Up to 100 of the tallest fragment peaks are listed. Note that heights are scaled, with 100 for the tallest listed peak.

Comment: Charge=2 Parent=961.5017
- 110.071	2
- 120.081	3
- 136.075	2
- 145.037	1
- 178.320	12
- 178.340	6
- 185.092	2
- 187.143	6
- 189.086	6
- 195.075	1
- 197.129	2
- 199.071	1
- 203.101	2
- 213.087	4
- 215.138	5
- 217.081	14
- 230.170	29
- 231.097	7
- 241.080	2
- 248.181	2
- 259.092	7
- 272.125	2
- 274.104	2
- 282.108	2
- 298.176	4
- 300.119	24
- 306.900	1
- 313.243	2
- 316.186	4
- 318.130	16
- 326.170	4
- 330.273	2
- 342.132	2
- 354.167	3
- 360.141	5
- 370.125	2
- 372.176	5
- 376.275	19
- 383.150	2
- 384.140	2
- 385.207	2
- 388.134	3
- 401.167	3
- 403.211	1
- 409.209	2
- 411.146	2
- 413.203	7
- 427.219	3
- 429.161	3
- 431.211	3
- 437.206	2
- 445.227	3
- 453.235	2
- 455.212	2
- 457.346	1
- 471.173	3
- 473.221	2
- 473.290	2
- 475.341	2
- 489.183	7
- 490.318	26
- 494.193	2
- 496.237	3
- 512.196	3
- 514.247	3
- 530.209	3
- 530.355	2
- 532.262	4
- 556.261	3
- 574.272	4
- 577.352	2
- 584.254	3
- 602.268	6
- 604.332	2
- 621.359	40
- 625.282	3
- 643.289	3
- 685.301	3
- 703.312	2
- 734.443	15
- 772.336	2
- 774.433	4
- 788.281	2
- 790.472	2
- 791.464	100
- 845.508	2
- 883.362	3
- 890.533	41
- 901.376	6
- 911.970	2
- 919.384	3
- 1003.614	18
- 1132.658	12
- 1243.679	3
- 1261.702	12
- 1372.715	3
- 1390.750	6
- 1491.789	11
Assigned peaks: 791.464 is y(5), 890.533 is y(6), 621.359 is y(3), 230.170 is tag ion, 490.318 is y(2), 300.119 is b(3)-H2O, 376.275 is y(1), 1003.614 is y(7), 318.130 is b(3), 734.443 is y(4), 217.081 is b(2), 1261.702 is y(9), 1132.658 is y(8), 1491.789 is y(11), 259.092 is internal-EE, 231.097 is internal-ET, 489.183 is internal-TEEE, 413.203 is b(4)-H2O, 1390.750 is y(10), 901.376 is b(8)-H2O, 187.143 is internal-TI-CO, 189.086 is a(2), 360.141 is internal-TEE, 372.176 is internal-EEL, 215.138 is internal-TI, 316.186 is internal-TIT, 532.262 is b(5), 298.176 is internal-TIT-H2O, 213.087 is internal-ET-H2O, 774.433 is y(5)-NH3, 388.134 is internal-EEE, 1243.679 is y(9)-H2O, 919.384 is b(8), 643.289 is b(6)-H2O, 514.247 is b(5)-H2O, 445.227 is internal-ETIT, 354.167 is internal-EEL-H2O, 431.211 is b(4), 473.221 is internal-ITEE, 473.290 is y(2)-NH3, 370.125 is internal-EEE-H2O, 203.101 is internal-ET-CO, 241.080 is internal-EE-H2O, 772.336 is b(7)-H2O, 604.332 is y(3)-NH3, 342.132 is internal-TEE-H2O, 197.129 is internal-TI-H2O, 199.071 is b(2)-H2O
Candidate peptides: {"SETITEEELVGLMNK(+229.16)": 0.99}
PTMs: a TMT 6/10/11-plex tag on K15
Calculated mass: 1920.9917 Da
Precursor mass error: -1.5 ppm
Explained intensity: 79%
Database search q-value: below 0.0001
Protein match: Carbonyl reductase [NADPH] 1 (CBR1, P16152)
Position in protein: 160-174
Taxon: Homo sapiens
Order not shown by the fragments: S1-E2

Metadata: The sample derives from Homo sapiens. Recorded for this sample: material: cultured cells. The protease used was trypsin. The fragmentation method was HCD, and the measurements were made on Orbitrap Fusion Lumos.